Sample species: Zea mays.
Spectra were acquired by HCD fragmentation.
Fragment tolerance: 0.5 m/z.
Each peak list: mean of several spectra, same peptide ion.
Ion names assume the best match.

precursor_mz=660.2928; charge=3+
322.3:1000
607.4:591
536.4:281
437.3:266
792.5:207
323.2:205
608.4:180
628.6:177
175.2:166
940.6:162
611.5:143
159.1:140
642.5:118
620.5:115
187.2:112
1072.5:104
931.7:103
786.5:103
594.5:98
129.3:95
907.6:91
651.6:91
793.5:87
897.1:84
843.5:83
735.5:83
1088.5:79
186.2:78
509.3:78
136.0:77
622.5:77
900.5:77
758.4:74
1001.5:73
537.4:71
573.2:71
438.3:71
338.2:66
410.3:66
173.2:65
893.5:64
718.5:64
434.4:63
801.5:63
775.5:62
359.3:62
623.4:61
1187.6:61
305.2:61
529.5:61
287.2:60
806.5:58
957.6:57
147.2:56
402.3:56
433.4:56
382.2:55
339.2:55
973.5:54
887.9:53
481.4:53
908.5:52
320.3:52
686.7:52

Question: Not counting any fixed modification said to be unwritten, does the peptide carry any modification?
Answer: Negative.

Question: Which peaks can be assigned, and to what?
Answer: 175.2 y1 +R, 322.3 y2 +F, 437.3 y3 +D, 536.4 y4 +V, 607.4 y5 +A, 735.5 y6 +Q, 792.5 y7 +G, 907.6 y8 +D, 897.1 y19(2+), 940.6 y20(2+) +S, 187.2 b2 +VS, 509.3 b6, 786.5 b9 +GGY, 843.5 b10 +G, 900.5 b11 +G, 957.6 b12 +G, 1072.5 b13 +D, 1187.6 b14 +D, 594.5 b14(2+), 305.2 y2-17, 775.5 y7-17, 931.7 y20-18(2+), 159.1 a2, 287.2 a4, 481.4 a6, 758.4 a9, 136.0 imm Y, 438.3 y3 isotope, 537.4 y4 isotope, 608.4 y5 isotope, 793.5 y7 isotope, 908.5 y8 isotope

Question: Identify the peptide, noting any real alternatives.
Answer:
#1 VSGAGHGGYGGGDDGQAVDFR 0.99

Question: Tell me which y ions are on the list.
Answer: y1, y2, y3, y4, y5, y6, y7, y8, y19 and y20.